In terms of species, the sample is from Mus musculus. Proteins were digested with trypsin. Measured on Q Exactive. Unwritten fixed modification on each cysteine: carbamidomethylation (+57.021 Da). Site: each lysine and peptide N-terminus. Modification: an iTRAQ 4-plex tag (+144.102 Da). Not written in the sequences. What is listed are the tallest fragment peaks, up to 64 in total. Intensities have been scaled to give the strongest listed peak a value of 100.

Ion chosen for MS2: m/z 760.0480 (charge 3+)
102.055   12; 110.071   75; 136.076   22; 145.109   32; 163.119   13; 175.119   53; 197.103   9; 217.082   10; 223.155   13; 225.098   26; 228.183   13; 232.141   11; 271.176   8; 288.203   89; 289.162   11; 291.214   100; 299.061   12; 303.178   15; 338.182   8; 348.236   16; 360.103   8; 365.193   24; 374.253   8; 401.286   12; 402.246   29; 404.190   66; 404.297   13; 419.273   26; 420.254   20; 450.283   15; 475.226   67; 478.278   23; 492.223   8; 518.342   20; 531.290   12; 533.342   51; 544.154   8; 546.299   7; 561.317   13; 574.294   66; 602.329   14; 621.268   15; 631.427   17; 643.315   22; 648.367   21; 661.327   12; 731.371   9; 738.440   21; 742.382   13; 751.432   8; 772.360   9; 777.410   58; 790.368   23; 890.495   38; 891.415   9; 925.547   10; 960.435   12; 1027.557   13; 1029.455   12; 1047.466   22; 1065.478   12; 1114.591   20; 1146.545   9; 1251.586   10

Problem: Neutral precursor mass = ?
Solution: 2277.122 Da, from (m/z − 1.00728) × 3.

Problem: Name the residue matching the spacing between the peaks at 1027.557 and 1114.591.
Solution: Measured gap 87.034 versus residue mass 87.032: a match to serine (S).

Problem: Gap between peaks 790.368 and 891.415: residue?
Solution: The residue matching the gap of 101.047 is threonine (T), residue mass 101.048.

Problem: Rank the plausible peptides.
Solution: {"GSDAVSETSSVSHIEDLEK": "99%"}

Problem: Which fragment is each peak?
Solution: imm E (102.06), imm H (110.07), whole tag (145.11), int. SH-CO (197.10), int. SE (217.08), int. SH (225.10), b_2 (289.16), y_1 (291.21), int. SHI (338.18), y_2-H2O (402.25), b_3 (404.19), y_2 (420.25), b_4 (475.23), y_3 (533.34), a_5 (546.30), b_5 (574.29), b_6-H2O (643.32), y_4 (648.37), b_6 (661.33), b_7-H2O (772.36), y_5 (777.41), b_7 (790.37), y_6 (890.50), b_8 (891.42), b_9-H2O (960.44), y_7 (1027.56), b_10-H2O (1047.47), b_10 (1065.48), y_8 (1114.59), b_11-H2O (1146.55), b_12 (1251.59)

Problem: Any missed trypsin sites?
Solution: There are none.

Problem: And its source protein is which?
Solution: Pyridoxal-dependent decarboxylase domain-containing protein 1 (Pdxdc1, Q99K01), residues 713 to 731.

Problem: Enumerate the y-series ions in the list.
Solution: y1, y2, y3, y4, y5, y6, y7 and y8.

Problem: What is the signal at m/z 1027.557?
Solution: m/z 1027.557, ion y_7, the last 7 residues (HIEDLEK), charge 1+.